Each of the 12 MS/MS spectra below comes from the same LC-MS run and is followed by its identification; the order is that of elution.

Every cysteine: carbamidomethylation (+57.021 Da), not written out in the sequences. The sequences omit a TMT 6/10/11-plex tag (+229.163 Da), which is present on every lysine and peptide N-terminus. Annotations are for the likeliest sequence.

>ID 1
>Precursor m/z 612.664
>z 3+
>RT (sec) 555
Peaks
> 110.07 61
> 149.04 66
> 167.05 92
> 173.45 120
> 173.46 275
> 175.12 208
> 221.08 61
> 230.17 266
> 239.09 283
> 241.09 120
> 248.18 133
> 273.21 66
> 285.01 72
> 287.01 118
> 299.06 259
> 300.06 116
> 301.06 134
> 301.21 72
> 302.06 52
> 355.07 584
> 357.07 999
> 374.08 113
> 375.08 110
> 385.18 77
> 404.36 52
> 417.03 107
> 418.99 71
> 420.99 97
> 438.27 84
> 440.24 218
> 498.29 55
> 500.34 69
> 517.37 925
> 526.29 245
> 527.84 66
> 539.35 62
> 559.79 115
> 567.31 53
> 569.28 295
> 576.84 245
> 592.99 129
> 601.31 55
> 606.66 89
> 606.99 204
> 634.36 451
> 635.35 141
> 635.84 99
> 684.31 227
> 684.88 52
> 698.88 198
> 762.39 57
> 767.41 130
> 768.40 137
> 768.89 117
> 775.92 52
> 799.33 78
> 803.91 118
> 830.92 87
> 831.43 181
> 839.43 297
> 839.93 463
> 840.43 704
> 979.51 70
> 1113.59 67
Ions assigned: immonium H 110.07, y1 175.12, cleaved tag 230.17, a1 273.21, b1 301.21, b2 438.27, y3 440.24, b3 567.31, y4 569.28, b6^2+ 576.84, parent-H2O^3+ 606.66, parent-NH3^3+ 606.99, b7^2+ 634.36, y5 684.31, b8^2+ 698.88, b9^2+ 767.41, y10^2+ 768.40, y6 799.33, b10^2+ 831.43
Assignment: AHELKDDEHQR
Estimated probability: 99%
Bonds covered: 9 of 10
Species: Homo sapiens
Order not shown by the fragments: L4-K5

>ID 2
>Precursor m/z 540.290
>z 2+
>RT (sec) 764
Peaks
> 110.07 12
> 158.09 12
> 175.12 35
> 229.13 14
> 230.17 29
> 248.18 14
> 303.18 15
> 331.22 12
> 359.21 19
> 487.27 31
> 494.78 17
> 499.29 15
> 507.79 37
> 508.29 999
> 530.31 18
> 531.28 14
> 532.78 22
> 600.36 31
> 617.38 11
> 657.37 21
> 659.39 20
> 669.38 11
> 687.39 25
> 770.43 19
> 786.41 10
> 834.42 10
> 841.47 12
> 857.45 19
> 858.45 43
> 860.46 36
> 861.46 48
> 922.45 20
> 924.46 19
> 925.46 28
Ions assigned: y1-NH3 158.09, y1 175.12, y2-NH3 229.13, cleaved tag 230.17, a1 331.22, b1 359.21, b3 487.27, parent-CH4SO^2+ 508.29, parent-H2O^2+ 531.28, b4 600.36, y7-CH4SO 657.37, a5 659.39, b5-H2O 669.38, b5 687.39, b6-CH4SO 770.43, b6 834.42, b7-CH4SO 841.47
Assignment: EGALSM[Oxidation]AR
Estimated probability: 90%
Bonds covered: 6 of 7
Species: Homo sapiens
Order not shown by the fragments: G2-A3

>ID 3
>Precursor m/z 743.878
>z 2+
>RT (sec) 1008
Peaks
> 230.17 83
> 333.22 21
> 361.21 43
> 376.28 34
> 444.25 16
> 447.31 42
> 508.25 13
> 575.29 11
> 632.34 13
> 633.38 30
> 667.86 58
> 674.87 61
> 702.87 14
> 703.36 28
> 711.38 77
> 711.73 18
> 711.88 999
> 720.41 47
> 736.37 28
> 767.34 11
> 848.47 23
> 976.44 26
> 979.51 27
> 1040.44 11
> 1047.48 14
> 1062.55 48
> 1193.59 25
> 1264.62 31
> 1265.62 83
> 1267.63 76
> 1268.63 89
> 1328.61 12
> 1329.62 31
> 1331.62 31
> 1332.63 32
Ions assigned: cleaved tag 230.17, a1 333.22, b1 361.21, y1 376.28, b2-CH4SO 444.25, y2 447.31, b2 508.25, b3-CH4SO 575.29, y4 633.38, parent-CH4SO^2+ 711.88, y5 720.41, b4 767.34, y6 848.47, b7-CH4SO 976.44, y7 979.51, b7 1040.44, b8-CH4SO 1047.48, y8-CH4SO 1062.55
Assignment: MM[Oxidation]MQSGEAK
Estimated probability: 85%
Not ruled out: M[Oxidation]MMQSGEAK [5%]
Too few site-determining ions to place the modification firmly.
Bonds covered: 7 of 8
Species: Homo sapiens
Order not shown by the fragments: G6-E7

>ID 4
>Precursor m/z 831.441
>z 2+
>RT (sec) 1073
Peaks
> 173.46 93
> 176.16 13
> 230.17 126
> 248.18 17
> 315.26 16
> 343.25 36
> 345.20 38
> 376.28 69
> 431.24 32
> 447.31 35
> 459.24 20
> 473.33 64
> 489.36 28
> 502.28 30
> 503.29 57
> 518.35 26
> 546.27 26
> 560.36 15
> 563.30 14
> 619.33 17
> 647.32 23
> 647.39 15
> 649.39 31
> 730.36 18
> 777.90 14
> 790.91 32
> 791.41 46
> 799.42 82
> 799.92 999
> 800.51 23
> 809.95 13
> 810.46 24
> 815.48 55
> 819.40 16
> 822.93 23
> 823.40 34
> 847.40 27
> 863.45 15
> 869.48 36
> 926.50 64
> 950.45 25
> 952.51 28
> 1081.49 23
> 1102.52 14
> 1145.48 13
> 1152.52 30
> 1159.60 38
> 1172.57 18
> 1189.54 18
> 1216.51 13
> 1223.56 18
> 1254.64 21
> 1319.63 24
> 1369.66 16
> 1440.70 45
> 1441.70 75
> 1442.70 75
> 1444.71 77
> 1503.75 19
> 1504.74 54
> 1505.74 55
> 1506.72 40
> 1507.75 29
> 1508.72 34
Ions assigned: cleaved tag 230.17, a1 315.26, b1 343.25, y1 376.28, y2 473.33, b2 503.29, y3 560.36, y4 647.39, y6 815.48, a5 819.40, parent-NH3^2+ 822.93, b5 847.40, b8 1102.52, y9 1159.60, b9 1189.54, y10 1319.63
Assignment: LCPSCPASSPK
Estimated probability: 90%
Bonds covered: 7 of 10
Species: Homo sapiens
Order not shown by the fragments: P3-C5, P6-A7

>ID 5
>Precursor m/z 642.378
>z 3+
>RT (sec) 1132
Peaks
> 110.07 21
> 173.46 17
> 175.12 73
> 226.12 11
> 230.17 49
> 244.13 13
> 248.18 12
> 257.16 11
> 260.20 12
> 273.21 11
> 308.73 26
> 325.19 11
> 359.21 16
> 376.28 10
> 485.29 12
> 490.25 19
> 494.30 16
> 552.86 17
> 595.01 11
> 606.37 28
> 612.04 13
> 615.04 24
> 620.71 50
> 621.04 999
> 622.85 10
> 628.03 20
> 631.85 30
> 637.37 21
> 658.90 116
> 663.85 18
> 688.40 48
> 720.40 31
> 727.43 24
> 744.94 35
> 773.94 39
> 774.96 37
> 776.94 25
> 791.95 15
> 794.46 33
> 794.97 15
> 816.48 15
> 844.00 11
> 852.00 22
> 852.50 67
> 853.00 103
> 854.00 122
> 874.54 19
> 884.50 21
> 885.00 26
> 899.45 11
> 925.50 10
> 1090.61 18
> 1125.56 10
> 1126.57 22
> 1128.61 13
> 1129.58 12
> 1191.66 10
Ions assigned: y1 175.12, cleaved tag 230.17, y2-NH3 257.16, parent-CH4SO^3+ 621.04, b8^2+ 663.85, b9^2+ 720.40, y12^2+ 774.96, b10^2+ 776.94, y8 874.54, y10 1090.61, y11 1191.66
Assignment: M[Oxidation]KTSESSTILVVR
Estimated probability: 90%
Bonds covered: 8 of 12
Order not shown by the fragments: S4-E5, S6-T8

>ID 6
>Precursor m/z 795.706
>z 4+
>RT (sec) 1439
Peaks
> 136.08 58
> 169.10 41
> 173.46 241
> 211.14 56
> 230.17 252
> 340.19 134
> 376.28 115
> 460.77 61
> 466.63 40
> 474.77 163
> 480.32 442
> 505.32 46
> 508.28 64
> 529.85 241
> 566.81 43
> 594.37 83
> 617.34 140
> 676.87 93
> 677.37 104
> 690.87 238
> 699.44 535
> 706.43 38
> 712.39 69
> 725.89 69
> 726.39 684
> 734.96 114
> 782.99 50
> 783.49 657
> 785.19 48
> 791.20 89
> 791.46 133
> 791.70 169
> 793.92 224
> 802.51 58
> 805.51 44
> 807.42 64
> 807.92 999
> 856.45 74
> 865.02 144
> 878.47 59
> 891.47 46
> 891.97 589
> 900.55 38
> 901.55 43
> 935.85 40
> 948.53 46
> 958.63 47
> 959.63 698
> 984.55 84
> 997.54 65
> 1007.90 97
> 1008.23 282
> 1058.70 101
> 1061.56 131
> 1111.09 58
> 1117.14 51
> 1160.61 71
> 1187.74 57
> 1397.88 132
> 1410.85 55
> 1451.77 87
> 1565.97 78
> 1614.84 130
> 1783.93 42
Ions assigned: immonium Y 136.08, int. PA 169.10, int. PL 211.14, cleaved tag 230.17, int. PLE 340.19, y1 376.28, y8^3+ 466.63, b4^2+ 474.77, y4^2+ 480.32, y2 505.32, int. PAPLE 508.28, y5^2+ 529.85, b6^2+ 566.81, y6^2+ 594.37, b7^2+ 617.34, b8^2+ 690.87, y8^2+ 699.44, b9^2+ 726.39, y9^2+ 734.96, y10^2+ 783.49, parent-H2O^4+ 791.20, parent-H2O^4+ 13C 791.46, parent-H2O^4+ 13C2 791.70, b10^2+ 807.92, b11^2+ 856.45, y11^2+ 865.02, b12^2+ 891.97, y12^2+ 900.55, b4 948.53, y4 959.63, y5 1058.70, b15^2+ 1061.56, b16^2+ 1111.09, y6 1187.74, y8 1397.88, b9 1451.77, y10 1565.97, b10 1614.84
Assignment: SNCKPSTFAYPAPLEVPKEK
Estimated probability: 99%
Bonds covered: 13 of 19
Species: Homo sapiens
Order not shown by the fragments: S1-K4, P5-S6, P13-L14, P17-K18

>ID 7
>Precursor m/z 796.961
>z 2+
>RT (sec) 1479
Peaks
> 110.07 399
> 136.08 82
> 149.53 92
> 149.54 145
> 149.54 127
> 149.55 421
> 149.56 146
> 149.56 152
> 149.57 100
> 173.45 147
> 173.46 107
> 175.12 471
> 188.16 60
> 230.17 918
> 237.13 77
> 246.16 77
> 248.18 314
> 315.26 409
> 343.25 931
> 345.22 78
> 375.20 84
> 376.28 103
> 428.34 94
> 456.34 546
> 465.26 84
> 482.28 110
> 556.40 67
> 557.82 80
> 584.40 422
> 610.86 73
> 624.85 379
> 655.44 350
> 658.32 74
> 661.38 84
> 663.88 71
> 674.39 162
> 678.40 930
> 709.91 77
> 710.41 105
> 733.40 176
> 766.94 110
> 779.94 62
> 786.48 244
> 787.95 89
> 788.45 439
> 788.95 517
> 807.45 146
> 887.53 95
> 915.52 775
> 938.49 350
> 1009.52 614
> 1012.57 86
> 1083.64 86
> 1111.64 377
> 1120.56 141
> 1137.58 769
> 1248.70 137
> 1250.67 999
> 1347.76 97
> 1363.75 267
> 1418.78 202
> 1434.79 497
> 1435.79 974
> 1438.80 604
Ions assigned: immonium H 110.07, y1 175.12, cleaved tag 230.17, int. VH 237.13, y2 246.16, a1 315.26, b1 343.25, y3 345.22, a2 428.34, b2 456.34, y4-NH3 465.26, y4 482.28, a3 556.40, b3 584.40, b9^2+ 624.85, b4 655.44, y6-NH3 661.38, b10^2+ 674.39, y6 678.40, b11^2+ 709.91, b11^2+ 13C 710.41, b5 786.48, parent-H2O^2+ 787.95, parent-NH3^2+ 788.45, parent-NH3^2+ 13C 788.95, y7 807.45, a6 887.53, b6 915.52, y8 938.49, y9 1009.52, b7 1012.57, a8 1083.64, b8 1111.64, y10-NH3 1120.56, y10 1137.58, b9 1248.70, y11 1250.67, b10 1347.76
Assignment: LLQAMEPVHVAR
Estimated probability: 99%
Bonds covered: 11 of 11
Species: Homo sapiens
Order not shown by the fragments: none

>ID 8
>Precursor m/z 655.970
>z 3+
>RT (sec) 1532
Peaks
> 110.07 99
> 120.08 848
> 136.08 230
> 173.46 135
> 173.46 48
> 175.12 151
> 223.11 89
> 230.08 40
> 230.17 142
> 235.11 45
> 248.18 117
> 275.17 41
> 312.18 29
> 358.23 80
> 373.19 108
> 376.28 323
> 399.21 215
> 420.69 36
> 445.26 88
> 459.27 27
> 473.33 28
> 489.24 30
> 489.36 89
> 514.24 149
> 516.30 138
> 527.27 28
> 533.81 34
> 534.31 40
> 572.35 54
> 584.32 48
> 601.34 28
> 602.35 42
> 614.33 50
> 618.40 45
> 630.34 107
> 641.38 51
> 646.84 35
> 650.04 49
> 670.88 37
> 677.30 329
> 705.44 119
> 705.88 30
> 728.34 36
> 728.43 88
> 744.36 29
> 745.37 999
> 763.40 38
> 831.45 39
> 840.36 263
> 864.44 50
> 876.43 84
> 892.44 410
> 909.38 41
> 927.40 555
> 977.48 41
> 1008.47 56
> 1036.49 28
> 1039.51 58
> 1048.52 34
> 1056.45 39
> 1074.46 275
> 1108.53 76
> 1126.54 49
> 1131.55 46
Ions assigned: immonium H 110.07, immonium F 120.08, immonium Y 136.08, y1 175.12, int. ND 230.08, cleaved tag 230.17, int. FS 235.11, y2 312.18, b1 358.23, y3 399.21, y6^2+ 420.69, b2 445.26, y4 514.24, b3 516.30, b4 630.34, y5 677.30, b5-NH3 728.34, b5 745.37, y6 840.36, a6 864.44, b6 892.44, y7-H2O 909.38, y7 927.40, b7 1039.51, y8-H2O 1056.45, y8 1074.46, b8-H2O 1108.53, b8 1126.54
Assignment: QSANDFFSYYDSHR
Estimated probability: 99%
Bonds covered: 13 of 13
Species: Homo sapiens
Order not shown by the fragments: none

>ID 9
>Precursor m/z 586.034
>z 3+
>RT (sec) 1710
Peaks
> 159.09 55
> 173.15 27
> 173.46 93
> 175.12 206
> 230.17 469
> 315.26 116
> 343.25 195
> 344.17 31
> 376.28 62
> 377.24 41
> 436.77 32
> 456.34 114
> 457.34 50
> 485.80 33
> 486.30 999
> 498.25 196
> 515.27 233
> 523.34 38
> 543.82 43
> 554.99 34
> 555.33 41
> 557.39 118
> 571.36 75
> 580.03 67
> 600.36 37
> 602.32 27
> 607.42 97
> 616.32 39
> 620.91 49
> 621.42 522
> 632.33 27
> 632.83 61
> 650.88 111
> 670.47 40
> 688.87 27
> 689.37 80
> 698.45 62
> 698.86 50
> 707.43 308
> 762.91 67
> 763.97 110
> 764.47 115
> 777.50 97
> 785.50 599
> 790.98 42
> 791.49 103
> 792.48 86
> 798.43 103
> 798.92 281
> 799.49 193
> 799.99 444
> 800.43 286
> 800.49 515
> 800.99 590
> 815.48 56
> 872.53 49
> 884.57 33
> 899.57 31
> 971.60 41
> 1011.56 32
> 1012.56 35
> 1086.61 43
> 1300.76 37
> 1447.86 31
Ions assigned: immonium W 159.09, y1 175.12, cleaved tag 230.17, a1 315.26, b1 343.25, y2-NH3 344.17, y5^2+ 436.77, b2 456.34, int. VK 457.34, y6^2+ 486.30, y4-NH3 498.25, y4 515.27, y7^2+ 543.82, b3 557.39, parent-H2O^3+ 580.03, y8^2+ 600.36, b7^2+ 621.42, y9^2+ 650.88, b4 670.47, b9^2+ 698.45, y10^2+ 707.43, b5 785.50, b10^2+ 791.49, y5 872.53, b6 884.57, y6 971.60, y9 1300.76
Assignment: ILTIDVKPGWR
Estimated probability: 99%
Bonds covered: 9 of 10
Species: Homo sapiens
Order not shown by the fragments: P8-G9

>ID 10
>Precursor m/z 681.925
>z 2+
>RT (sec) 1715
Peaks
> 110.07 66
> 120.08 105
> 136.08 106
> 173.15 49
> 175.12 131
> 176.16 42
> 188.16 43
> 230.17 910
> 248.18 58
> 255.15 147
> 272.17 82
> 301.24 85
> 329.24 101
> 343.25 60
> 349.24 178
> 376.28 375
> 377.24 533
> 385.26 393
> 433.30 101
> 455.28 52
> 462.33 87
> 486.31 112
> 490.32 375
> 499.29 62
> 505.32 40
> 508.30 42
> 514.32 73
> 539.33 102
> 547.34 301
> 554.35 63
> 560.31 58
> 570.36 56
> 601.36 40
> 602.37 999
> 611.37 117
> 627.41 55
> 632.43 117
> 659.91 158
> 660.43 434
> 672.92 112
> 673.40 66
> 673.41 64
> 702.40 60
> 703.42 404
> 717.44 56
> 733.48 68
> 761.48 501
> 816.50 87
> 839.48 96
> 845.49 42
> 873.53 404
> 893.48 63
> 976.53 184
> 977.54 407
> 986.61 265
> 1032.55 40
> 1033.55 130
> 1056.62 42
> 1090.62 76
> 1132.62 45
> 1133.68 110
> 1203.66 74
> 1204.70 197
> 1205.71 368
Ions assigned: immonium F 120.08, cleaved tag 230.17, a1 349.24, y1 376.28, b1 377.24, a2 462.33, b2 490.32, y2 505.32, b3 547.34, y3 602.37, a4 632.43, b4 660.43, parent-H2O^2+ 672.92, parent-NH3^2+ 673.41, y4 703.42, a5 733.48, b5 761.48, y5 816.50, y6 873.53, y7 986.61
Assignment: FLGLTPEK
Estimated probability: 99%
Bonds covered: 7 of 7
Species: Homo sapiens
Order not shown by the fragments: none
Likely co-fragmented peptide: VGQISFDLPR, charge 2, m/z 680.89; its peaks: y1 175.12, y2 272.17, y3 385.26, b3 514.32, b4 627.41, b7 976.53, y9 1032.55

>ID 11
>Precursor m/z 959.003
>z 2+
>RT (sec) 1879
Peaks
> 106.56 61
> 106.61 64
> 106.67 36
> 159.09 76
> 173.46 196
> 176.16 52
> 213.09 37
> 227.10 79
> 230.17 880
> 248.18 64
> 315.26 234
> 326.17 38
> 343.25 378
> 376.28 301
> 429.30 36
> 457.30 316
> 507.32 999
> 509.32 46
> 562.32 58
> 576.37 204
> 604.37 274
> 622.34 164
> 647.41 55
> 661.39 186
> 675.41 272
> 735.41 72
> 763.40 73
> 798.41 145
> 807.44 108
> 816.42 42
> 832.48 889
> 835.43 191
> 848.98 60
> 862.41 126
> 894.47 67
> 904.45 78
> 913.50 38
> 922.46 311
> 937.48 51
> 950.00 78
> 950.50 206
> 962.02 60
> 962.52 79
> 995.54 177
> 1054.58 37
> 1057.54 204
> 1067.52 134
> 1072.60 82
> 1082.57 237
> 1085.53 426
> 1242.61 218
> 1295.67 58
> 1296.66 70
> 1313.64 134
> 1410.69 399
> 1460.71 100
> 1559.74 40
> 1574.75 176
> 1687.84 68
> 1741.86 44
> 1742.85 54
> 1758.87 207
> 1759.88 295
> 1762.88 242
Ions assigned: cleaved tag 230.17, a1 315.26, int. PLD 326.17, b1 343.25, y1 376.28, a2 429.30, b2 457.30, y2 507.32, a3 576.37, b3 604.37, y3 622.34, a4 647.41, b4 675.41, a5 807.44, y5 832.48, b5 835.43, a6 894.47, b6-H2O 904.45, b6 922.46, parent-H2O^2+ 950.00, parent-NH3^2+ 950.50, y6 995.54, a7 1057.54, b7-H2O 1067.52, y7 1082.57, b7 1085.53, y8 1242.61, b9 1295.67, b9 13C 1296.66, y9 1313.64, b10 1410.69, y10 1460.71, y11 1574.75
Assignment: INFACSYPLDMK
Estimated probability: 99%
Bonds covered: 10 of 11
Species: Homo sapiens
Order not shown by the fragments: P8-L9

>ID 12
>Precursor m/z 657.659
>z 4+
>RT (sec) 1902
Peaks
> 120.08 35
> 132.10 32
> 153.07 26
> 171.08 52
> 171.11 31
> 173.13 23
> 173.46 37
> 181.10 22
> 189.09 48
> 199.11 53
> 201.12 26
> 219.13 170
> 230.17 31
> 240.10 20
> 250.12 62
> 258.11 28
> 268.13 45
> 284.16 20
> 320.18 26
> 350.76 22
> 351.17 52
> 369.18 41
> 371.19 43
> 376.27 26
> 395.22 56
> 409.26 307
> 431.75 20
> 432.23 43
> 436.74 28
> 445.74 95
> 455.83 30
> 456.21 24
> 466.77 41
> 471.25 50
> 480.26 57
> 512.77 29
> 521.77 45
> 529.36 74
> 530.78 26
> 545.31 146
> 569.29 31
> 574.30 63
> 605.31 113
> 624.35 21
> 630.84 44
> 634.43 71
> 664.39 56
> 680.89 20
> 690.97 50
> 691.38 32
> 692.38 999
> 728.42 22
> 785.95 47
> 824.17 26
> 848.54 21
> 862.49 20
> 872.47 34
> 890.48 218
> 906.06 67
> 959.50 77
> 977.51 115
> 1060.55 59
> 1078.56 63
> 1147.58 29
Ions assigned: immonium F 120.08, cleaved tag 230.17, b2^2+ 350.76, y5^2+ 409.26, b4^2+ 455.83, y6^2+ 466.77, b5^2+ 529.36, y9^2+ 624.35, b7^2+ 634.43, y10^2+ 680.89, b8^2+ 690.97, y11-H2O^2+ 728.42, y12^2+ 785.95, b11^2+ 848.54, b12^2+ 906.06
Assignment: LKPIFPLILSDDPTSKR
Estimated probability: 90%
Bonds covered: 7 of 16
Species: Homo sapiens
Order not shown by the fragments: L1-K2, P3-I4, P6-L7, L9-D11, P13-R17

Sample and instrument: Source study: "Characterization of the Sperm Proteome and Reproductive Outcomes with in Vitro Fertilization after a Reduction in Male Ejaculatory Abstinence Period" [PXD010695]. Organism of origin: Homo sapiens. Sample conditions: material: sperm from semen; clinical group: normal. Proteins were proteolysed with trypsin. MS/MS on Orbitrap Fusion, fragmentation by HCD.